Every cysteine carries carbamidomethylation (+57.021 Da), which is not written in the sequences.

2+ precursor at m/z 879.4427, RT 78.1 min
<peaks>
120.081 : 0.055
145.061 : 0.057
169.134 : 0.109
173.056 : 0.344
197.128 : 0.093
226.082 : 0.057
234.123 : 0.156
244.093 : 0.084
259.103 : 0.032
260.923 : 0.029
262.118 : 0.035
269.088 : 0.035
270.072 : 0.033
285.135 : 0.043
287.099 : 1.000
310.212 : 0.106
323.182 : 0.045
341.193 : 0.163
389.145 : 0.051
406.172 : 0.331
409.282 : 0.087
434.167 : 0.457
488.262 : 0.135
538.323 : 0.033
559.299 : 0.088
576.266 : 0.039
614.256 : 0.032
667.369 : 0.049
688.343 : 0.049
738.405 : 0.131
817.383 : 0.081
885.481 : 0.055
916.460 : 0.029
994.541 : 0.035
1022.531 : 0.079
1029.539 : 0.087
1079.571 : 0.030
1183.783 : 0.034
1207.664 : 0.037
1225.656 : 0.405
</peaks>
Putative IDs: {"[+43.0058]-ENFVPVLVEEAFHGK": "99%"}
Molecular formula: C81H120N20O24 | Error: -4.3 ppm | Matched intensity: 86% | Protein match: Protein flightless-1 homolog (FLII, Q13045) | Species: Homo sapiens | Precursor neutral mass: 1756.871 Da
Ion assignments: immonium F = 120.08, a1+ = 145.06, int(VP-CO) = 169.13, b1+ = 173.06, int(VP) = 197.13, int(NF-CO) = 234.12, a2+ = 259.10, int(NF) = 262.12, b2-H2O+ = 269.09, b2-NH3+ = 270.07, int(FH) = 285.14, b2+ = 287.10, int(PVL) = 310.21, y3-H2O+ = 323.18, y3+ = 341.19, a3+ = 406.17, int(VPVL) = 409.28, b3+ = 434.17, y4+ = 488.26, int(PVLVE) = 538.32, y5+ = 559.30, int(PVLVEE) = 667.37, y6+ = 688.34, y7+ = 817.38, y8+ = 916.46, y9+ = 1029.54, y11+ = 1225.66

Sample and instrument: The sample was prepared from Homo sapiens. Sample conditions: clinical group: histologically normal; time: adult; material: monocytes; extract: basic reversed-phase peptide fractionation; method: basic reversed-phase fractionation, LTQ Orbitrap Elite; fraction: 27. Fragmentation technique: HCD.